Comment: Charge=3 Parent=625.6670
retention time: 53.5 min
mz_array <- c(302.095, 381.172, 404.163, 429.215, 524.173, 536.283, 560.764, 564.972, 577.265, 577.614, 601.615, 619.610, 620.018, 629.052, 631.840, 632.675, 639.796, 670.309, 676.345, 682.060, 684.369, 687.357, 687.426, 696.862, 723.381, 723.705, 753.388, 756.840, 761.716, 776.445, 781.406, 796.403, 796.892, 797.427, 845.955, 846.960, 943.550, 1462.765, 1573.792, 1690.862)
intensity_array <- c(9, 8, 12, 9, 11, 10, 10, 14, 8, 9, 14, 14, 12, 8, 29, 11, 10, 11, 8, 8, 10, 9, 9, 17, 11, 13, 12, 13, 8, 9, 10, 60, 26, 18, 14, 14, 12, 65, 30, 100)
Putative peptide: ALVEAEGDFEKAVDILR (probable)
Modifications: none | Molecular formula: C83H135N21O28 | Precursor mass error: +0.3 ppm | Matched intensity: 44% | Bonds covered: 5 of 16 | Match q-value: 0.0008 | From protein: Elongation factor Ts (tsf, A0A3M7L7Q4) | Position in protein: 26-42 | Taxon: Chryseobacterium nematophagum | Measured neutral mass: 1873.979 Da
Assigned peaks: [(1690.862, "y_15"), (1462.765, "y_13"), (796.403, "y_14++"), (1573.792, "y_14-H2O"), (631.840, "y_11++"), (943.550, "y_8"), (687.357, "y_12-H2O++")]

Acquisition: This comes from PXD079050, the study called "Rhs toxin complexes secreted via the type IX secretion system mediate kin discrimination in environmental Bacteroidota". The sample was obtained from Chryseobacterium nematophagum. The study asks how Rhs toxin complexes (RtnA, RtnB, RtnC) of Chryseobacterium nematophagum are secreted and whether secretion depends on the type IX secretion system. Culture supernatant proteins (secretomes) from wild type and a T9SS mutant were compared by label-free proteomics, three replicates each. Recorded for this sample: material: culture supernatant (secreted proteins); time: overnight culture; extract: TCA precipitation. The protease here was trypsin. The data come from timsTOF HT.